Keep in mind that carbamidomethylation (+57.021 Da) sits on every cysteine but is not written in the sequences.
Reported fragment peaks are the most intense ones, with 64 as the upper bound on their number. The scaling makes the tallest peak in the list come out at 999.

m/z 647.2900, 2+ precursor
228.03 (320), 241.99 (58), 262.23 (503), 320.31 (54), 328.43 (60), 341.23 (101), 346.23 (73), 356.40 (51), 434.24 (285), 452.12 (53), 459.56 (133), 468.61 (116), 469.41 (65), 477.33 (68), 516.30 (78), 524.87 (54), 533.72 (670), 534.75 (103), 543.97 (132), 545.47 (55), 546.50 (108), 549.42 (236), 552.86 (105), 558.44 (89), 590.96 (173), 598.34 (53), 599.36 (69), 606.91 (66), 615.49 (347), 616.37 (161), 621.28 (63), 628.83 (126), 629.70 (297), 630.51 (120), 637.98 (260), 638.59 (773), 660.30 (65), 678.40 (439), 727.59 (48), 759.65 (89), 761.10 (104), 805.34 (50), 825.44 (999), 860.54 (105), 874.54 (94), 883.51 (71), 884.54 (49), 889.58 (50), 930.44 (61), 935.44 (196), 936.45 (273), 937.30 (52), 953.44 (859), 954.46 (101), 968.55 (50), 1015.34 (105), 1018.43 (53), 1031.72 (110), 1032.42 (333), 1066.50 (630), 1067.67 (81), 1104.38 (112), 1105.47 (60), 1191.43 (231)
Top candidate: LNIQM(ox)EDGDSR
Reliability: 99%
Alternatives: none
Modified residues: oxidation on M5
Elemental formula: C50H84N16O22S
Monoisotopic mass: 1292.5667 Da
Mass error: -1.0 ppm
Backbone bonds with an ion: 8 of 10
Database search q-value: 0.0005
Protein match: Uncharacterized protein (ACWI_26520, A0A1F2PF80)
Protein positions: 83-93
Species: Acetobacterium wieringae
Precursor neutral mass: 1292.565 Da
Residues the ladder does not order: G8-D9, S10-R11
Matched peaks: b2 (228.03), y2 (262.23), b3 (341.23), y4 (434.24), y8^2+ (477.33), y9-H2O^2+ (524.87), y9^2+ (533.72), y5 (549.42), y10^2+ (590.96), b5-H2O (598.34), b5-NH3 (599.36), prec-H2O^2+ (638.59), y6-H2O (660.30), y6 (678.40), y7 (825.44), b7 (860.54), y8-H2O (935.44), y8-NH3 (936.45), y8-NH3 isotope (937.30), y8 (953.44), y8 isotope (954.46), b9 (1032.42), y9 (1066.50), y9 isotope (1067.67)

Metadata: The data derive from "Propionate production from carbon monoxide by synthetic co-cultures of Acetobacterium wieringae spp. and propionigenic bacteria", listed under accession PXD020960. Species in the dataset: Acetobacterium wieringae and Anaerotignum neopropionicum DSM 3847. Recorded for this sample: strain: Acetobacterium wieringae strain JM + Anaerotignum neopropionicum DSM 3847; material: cell pellet; treatment: carbon monoxide with 20 mM acetate; medium: basal medium with 1 mM formate, 0.1 g/L yeast extract, 20 mM acetate, CO/N2/CO2 (50:30:20) headspace; time: day 15; extract: SDS lysate, in-gel trypsin digest; fraction: gel slice 3. Proteins were digested with trypsin. Spectra were recorded on LTQ Orbitrap using CID fragmentation. Fragment tolerance: 0.5 m/z.